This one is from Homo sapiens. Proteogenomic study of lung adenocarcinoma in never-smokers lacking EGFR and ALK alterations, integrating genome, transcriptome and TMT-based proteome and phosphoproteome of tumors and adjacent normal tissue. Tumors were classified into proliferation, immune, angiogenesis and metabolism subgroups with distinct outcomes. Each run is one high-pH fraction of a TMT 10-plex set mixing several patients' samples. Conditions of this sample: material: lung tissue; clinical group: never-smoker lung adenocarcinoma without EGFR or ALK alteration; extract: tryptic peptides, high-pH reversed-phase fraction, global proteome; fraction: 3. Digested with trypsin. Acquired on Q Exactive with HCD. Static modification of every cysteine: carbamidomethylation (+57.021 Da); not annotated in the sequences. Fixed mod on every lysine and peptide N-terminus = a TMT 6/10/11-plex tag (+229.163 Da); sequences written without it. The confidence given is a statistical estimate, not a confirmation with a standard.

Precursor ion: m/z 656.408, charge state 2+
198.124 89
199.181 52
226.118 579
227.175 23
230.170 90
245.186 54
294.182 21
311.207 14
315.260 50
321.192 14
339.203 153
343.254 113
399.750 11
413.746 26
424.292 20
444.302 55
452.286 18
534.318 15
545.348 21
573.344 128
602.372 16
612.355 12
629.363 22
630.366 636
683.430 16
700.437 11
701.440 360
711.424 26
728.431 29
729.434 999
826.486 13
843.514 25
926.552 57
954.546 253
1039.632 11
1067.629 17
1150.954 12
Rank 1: ITEGVPQLLI
Posterior probability: 99%
Modifications: only the fixed ones
Chemical formula: C58[13C]4H107N12[15N]O17
Share of listed intensity explained: 93%
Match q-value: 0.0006
Protein's organism: Homo sapiens
Measured neutral mass: 1310.801 Da
Cleavage: one end was not made by the enzyme
Fragment annotation:
y2+: 245.19
b1+: 343.25
b2+: 444.30
b3+: 573.34
b4+: 630.37
b5+: 729.43
b6+: 826.49
b7+: 954.55
b8+: 1067.63
y2-H2O+: 227.18
b4-H2O+: 612.36
b5-H2O+: 711.42
a1+: 315.26
a3+: 545.35
a4+: 602.37
a5+: 701.44
a7+: 926.55
a8+: 1039.63
internal-PQ-CO: 198.12
internal-PQ: 226.12
internal-PQL: 339.20
internal-PQLL: 452.29
tag ion: 230.17